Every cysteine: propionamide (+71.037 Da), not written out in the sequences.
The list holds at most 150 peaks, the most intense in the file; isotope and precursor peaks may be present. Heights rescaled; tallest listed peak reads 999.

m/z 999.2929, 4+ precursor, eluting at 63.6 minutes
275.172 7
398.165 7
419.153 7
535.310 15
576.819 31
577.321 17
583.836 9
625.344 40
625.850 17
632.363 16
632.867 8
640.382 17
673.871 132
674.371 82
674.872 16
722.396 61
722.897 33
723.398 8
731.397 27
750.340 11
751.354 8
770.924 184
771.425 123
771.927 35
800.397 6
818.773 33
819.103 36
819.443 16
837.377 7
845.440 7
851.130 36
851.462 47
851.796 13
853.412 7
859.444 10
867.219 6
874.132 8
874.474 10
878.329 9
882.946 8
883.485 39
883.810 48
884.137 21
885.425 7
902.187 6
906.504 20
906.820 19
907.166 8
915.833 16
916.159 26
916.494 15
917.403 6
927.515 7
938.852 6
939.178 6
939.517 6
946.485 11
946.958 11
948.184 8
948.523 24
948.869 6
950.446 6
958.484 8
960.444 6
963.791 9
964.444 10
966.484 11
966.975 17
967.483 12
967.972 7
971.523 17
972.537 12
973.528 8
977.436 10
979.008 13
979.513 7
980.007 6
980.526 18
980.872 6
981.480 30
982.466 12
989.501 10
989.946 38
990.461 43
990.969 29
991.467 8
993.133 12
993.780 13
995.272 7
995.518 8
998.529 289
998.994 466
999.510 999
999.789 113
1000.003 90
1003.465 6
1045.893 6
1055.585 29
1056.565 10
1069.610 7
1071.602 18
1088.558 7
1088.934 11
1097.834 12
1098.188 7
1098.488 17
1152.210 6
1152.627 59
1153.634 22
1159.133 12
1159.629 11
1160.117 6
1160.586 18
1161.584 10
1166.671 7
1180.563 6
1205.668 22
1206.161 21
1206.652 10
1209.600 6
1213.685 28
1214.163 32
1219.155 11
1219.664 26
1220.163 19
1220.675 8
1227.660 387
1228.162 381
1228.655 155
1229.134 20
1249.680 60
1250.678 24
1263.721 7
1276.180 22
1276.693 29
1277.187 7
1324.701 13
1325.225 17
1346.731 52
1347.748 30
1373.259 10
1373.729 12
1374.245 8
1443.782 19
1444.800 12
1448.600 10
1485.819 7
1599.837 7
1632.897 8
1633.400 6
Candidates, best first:
  GLLVDRPSETKTEEQGIPRPLHPPPPPPVQPPQHPR - 0.90
Molecular formula: C179H285N53O51; Explained intensity: 43%; Bond coverage: 9 of 35; Protein: Apoptotic chromatin condensation inducer in the nucleus (ACIN1, Q9UKV3); Protein's organism: Homo sapiens; Neutral mass: 3993.142 Da
Annotation: 576.819 [y10^2+], 577.321 [y10^2+ isotope], 625.344 [y11^2+], 625.850 [y11^2+ isotope], 673.871 [y12^2+], 674.371 [y12^2+ isotope], 674.872 [y12^2+ 2nd isotope], 722.396 [y13^2+], 722.897 [y13^2+ isotope], 723.398 [y13^2+ 2nd isotope], 731.397 [y6], 770.924 [y14^2+], 771.425 [y14^2+ isotope], 771.927 [y14^2+ 2nd isotope], 818.773 [b22^3+], 819.103 [b22^3+ isotope], 819.443 [b22^3+ 2nd isotope], 851.130 [b23^3+], 851.462 [b23^3+ isotope], 851.796 [b23^3+ 2nd isotope], 859.444 [y7], 883.485 [b24^3+], 915.833 [b25^3+], 948.184 [b26^3+], 948.523 [b26^3+ isotope], 980.526 [b27^3+], 1045.893 [b29^3+], 1055.585 [y9], 1152.627 [y10], 1153.634 [y10 isotope], 1159.133 [b21^2+], 1159.629 [b21^2+ isotope], 1219.155 [b22-NH3^2+], 1219.664 [b22-NH3^2+ isotope], 1220.163 [b22-NH3^2+ 2nd isotope], 1220.675 [b22-NH3^2+ 3rd isotope], 1227.660 [b22^2+], 1228.162 [b22^2+ isotope], 1228.655 [b22^2+ 2nd isotope], 1249.680 [y11], 1250.678 [y11 isotope], 1276.180 [b23^2+], 1324.701 [b24^2+], 1346.731 [y12], 1373.259 [b25^2+], 1443.782 [y13]

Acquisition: Species: Homo sapiens. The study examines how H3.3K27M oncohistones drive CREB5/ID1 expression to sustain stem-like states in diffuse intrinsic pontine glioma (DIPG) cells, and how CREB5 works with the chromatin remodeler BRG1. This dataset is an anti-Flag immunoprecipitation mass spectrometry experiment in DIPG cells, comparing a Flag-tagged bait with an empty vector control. The protease used was trypsin. Acquisition details: instrument Q Exactive HF, fragmentation HCD.